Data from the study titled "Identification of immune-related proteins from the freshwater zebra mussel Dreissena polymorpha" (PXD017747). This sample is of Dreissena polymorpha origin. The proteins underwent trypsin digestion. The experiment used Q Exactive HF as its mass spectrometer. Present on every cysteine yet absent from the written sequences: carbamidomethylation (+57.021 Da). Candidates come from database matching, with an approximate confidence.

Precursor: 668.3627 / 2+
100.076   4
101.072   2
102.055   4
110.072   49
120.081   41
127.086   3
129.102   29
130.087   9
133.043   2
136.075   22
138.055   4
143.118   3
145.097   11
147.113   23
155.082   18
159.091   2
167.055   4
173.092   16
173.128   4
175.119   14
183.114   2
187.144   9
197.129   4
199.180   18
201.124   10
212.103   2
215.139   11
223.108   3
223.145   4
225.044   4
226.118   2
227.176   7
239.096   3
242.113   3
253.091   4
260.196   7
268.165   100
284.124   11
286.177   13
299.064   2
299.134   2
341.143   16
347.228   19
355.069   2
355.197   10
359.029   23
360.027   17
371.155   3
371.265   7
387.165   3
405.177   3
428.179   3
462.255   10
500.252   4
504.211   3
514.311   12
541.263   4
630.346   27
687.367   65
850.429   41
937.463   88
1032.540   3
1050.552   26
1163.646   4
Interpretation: ATLLSYGPADSLK
Probability correct: 99%
Elemental formula: C60H98N14O20 | Bonds covered: 10 of 12 | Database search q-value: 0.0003 | Source protein: galactosylceramidase (DPMN_165267, A0A9D4IWE6) | Position in protein: 561-573 | Species: Dreissena polymorpha | Measured neutral mass: 1334.711 Da | Order not fixed by the main ion series: A1-T2, P8-A9
Explained peaks:
147.113 → y1
260.196 → y2
347.228 → y3
462.255 → y4
630.346 → y6
687.367 → y7
850.429 → y8
937.463 → y9
1050.552 → y10
173.092 → b2
286.177 → b3
129.102 → y1-H2O
130.087 → y1-NH3
1032.540 → y10-H2O
155.082 → b2-H2O
268.165 → b3-H2O
145.097 → a2
173.128 → internal LS-CO
183.114 → internal LS-H2O
187.144 → internal TL-CO
197.129 → internal TL-H2O
199.180 → internal LL-CO
201.124 → internal LS
215.139 → internal TL
226.118 → internal GPA
227.176 → internal LL
284.124 → internal PAD
341.143 → internal GPAD
371.155 → internal PADS
405.177 → internal SYGP
136.075 → Y immonium